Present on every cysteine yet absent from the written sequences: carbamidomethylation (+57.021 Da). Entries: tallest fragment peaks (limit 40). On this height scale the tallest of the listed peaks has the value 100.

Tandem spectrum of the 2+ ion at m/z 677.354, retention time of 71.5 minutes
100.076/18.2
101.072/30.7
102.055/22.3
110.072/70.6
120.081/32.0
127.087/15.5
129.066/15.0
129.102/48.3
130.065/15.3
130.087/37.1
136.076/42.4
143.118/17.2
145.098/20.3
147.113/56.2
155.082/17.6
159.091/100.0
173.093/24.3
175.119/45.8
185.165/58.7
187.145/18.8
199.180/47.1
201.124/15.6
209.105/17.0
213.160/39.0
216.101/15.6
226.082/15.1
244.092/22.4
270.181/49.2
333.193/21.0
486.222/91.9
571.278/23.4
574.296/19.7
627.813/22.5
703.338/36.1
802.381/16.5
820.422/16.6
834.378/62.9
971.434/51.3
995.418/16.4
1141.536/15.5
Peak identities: 175.119 y1 +R, 574.296 y6, 703.338 y7 +E, 834.378 y8 +M, 971.434 y9 +H, 486.222 y9 2+, 1141.536 y11 +GI, 571.278 y11 2+, 627.813 y12 2+ +L, 213.160 b2 +VL, 270.181 b3 +G, 185.165 a2, 127.087 internal GP-CO, 155.082 internal GP, 102.055 immonium E, 110.072 immonium H
Assignment: VLGIHMETSGPGR (near certain)
Molecular formula: C57H96N18O18S | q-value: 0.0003 | From protein: DNA replication licensing factor mcm-5 (mcm-5, Q21902) | Residues: 295-307 | Order not shown by the fragments: T8-G12

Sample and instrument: Species in the dataset: Caenorhabditis elegans and Homo sapiens. Protease: trypsin. Acquisition: HCD on Q Exactive HF.